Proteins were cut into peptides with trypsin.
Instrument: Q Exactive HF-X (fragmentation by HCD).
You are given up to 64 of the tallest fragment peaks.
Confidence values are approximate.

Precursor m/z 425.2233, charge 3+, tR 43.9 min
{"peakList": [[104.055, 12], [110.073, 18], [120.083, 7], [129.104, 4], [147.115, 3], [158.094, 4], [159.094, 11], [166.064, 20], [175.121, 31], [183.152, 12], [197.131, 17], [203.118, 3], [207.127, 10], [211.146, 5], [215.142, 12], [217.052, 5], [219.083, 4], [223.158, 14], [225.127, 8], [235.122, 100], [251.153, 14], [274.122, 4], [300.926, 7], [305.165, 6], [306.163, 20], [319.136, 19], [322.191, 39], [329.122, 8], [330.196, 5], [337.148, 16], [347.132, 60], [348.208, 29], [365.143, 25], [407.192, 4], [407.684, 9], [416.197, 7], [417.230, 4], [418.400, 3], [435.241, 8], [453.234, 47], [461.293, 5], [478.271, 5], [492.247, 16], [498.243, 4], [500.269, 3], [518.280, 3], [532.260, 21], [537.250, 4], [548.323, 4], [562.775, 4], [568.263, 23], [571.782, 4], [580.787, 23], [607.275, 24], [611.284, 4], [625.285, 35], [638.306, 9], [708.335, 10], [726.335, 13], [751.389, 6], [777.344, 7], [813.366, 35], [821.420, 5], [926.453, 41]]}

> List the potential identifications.
IPHISTGDMFR
Estimated confidence: very high, 99%

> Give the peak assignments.
175.12 y1 +R | 322.19 y2 +F | 453.23 y3 +M | 568.26 y4 +D | 625.29 y5 +G | 726.34 y6 +T | 813.37 y7 +S | 926.45 y8 +I | 532.26 y9^2 +H | 580.79 y10^2 +P | 211.15 b2 +IP | 348.21 b3 +H | 461.29 b4 +I | 548.32 b5 +S | 821.42 b8 +TGD | 158.09 y1-NH3 | 305.17 y2-NH3 | 607.28 y5-H2O | 571.78 y10-H2O^2 | 330.20 b3-H2O | 183.15 a2 | 207.13 PH-CO internal | 223.16 HI-CO internal | 235.12 PH internal | 251.15 HI internal | 435.24 PHIS internal | 104.06 imm M | 110.07 imm H | 120.08 imm F

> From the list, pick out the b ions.
b2, b3, b4, b5 and b8.

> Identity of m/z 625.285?
You are looking at y5 at m/z 625.285, which corresponds to the last 5 residues (GDMFR), charge 1+.